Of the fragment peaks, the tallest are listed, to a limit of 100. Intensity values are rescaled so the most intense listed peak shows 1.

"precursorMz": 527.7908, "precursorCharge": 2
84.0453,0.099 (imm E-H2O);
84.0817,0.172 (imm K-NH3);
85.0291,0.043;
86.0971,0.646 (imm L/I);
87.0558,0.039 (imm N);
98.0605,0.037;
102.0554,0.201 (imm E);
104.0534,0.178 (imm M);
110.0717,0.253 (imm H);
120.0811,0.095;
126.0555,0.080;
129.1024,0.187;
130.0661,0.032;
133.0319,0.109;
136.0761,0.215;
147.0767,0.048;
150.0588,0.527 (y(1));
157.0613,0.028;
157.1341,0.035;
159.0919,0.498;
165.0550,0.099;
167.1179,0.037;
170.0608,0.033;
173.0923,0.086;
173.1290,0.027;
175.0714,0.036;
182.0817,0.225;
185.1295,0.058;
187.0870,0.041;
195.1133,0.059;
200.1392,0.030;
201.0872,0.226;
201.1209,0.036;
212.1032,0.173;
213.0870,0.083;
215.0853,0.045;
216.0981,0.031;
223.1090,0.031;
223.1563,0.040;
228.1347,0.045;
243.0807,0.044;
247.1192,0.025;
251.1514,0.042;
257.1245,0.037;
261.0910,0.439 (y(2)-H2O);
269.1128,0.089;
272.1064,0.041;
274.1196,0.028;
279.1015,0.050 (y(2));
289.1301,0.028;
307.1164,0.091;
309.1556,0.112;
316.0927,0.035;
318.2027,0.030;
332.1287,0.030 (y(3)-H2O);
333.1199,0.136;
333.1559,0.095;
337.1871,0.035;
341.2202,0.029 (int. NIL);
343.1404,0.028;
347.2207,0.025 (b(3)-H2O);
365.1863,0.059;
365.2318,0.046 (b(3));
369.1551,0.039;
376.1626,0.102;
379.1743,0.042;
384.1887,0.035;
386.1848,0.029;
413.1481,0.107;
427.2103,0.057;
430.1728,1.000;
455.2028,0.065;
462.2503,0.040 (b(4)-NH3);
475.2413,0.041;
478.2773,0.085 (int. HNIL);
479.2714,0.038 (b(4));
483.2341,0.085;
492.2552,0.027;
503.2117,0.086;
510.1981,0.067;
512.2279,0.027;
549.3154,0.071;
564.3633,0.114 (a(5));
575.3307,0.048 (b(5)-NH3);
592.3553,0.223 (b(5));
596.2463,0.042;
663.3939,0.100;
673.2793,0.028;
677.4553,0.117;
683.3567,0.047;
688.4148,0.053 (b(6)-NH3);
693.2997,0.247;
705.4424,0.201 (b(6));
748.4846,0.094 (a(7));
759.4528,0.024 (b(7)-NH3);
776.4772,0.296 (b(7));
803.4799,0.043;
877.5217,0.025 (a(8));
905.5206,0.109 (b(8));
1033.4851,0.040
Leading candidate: KVHNILAEM
Match probability: 99%
Modifications: none | Chemical formula: C46H79N13O13S | Monoisotopic mass: 1053.5641 Da | Error: +2.8 ppm | Explained intensity: 39% | Bonds covered: 6 of 8 | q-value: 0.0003 | Source protein: AP-3 complex subunit sigma-1 (AP3S1, Q92572) | Protein's organism: Homo sapiens | Order not shown by the fragments: K1-H3

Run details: Species: Homo sapiens. Conditions of this sample: extract: MHC class I immunoprecipitated peptides. There was no protease digestion in this experiment. These spectra were measured on orbitrap.